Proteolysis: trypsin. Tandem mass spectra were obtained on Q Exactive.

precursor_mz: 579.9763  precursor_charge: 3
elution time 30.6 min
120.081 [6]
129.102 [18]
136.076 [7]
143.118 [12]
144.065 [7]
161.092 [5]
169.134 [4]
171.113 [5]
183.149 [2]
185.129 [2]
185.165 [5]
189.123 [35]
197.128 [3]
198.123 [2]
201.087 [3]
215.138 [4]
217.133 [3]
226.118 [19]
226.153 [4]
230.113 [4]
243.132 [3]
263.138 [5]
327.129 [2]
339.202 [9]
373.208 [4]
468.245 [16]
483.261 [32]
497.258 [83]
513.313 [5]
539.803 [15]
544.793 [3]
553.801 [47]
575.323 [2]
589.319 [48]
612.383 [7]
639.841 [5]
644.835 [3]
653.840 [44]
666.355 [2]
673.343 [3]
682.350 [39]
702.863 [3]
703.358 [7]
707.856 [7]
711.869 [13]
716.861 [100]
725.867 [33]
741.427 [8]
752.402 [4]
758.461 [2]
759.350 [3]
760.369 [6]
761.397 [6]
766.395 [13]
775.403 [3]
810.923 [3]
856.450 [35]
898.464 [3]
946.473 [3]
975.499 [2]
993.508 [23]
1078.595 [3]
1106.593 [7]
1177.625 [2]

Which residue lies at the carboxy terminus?
That is valine (V).

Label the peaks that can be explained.
y2 at 189.12 | b5 at 513.31 | b6 at 612.38 | b7 at 741.43 | b8 at 856.45 | b9 at 993.51 | b9^2 at 497.26 | b10 at 1106.59 | b10^2 at 553.80 | b11 at 1177.63 | b11^2 at 589.32 | b12^2 at 653.84 | b13^2 at 682.35 | b14^2 at 725.87 | b15^2 at 775.40 | b16^2 at 810.92 | y2-H2O at 171.11 | b9-H2O at 975.50 | b10-H2O^2 at 544.79 | b12-H2O^2 at 644.84 | b13-H2O^2 at 673.34 | b14-H2O^2 at 716.86 | b15-H2O^2 at 766.40 | a10 at 1078.60 | int IA at 185.13 | int AE at 201.09

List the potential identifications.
{"GRVSLVEDHIAEGSVAV": "99%"}

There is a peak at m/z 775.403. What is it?
m/z 775.403 is assigned as b15^2, that is, the first 15 residues (GRVSLVEDHIAEGSV), charge 2+.

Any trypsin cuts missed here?
1; cleavage was missed after R2.